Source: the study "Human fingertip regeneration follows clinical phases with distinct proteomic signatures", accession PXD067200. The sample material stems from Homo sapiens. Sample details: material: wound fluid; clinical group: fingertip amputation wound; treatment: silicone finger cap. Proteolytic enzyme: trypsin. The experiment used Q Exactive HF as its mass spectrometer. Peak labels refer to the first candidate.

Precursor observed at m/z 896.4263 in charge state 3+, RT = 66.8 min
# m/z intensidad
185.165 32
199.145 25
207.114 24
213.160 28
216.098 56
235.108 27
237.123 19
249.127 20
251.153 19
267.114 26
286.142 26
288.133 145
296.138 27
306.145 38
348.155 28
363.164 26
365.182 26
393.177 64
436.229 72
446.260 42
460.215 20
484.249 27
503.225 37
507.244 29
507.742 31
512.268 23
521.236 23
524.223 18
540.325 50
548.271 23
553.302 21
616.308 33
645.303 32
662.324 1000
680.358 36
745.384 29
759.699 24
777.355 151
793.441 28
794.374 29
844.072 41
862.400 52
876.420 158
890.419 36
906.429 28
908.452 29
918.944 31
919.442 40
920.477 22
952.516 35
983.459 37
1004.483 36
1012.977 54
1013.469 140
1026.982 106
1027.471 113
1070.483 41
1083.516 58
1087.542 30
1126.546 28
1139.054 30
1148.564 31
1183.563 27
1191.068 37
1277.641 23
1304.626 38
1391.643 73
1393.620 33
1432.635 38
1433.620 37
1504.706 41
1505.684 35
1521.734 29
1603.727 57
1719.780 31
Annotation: 207.114 FS-CO internal, 216.098 SQ internal, 235.108 FS internal, 288.133 b3-H2O, 306.145 b3, 363.164 FSQ internal, 365.182 a4, 393.177 b4, 436.229 y3, 503.225 b5-H2O, 507.244 y8 2+, 507.742 y8 2+ M+1, 521.236 b5, 616.308 b6-H2O, 645.303 y5-NH3, 662.324 y5, 777.355 y6, 794.374 y12 2+, 876.420 y7, 890.419 parent-H2O 3+, 906.429 b15 2+, 919.442 y14 2+, 1004.483 b17-H2O 2+, 1013.469 y8, 1027.471 y16 2+, 1083.516 b10-NH3, 1126.546 y9, 1139.054 y18-H2O 2+, 1183.563 b20 2+
Peptide: GTFSQLSELHC[+57.0215]DK[+58.0055]LHVDPENFR (leaning, 70%)
Precursor neutral mass: 2686.257 Da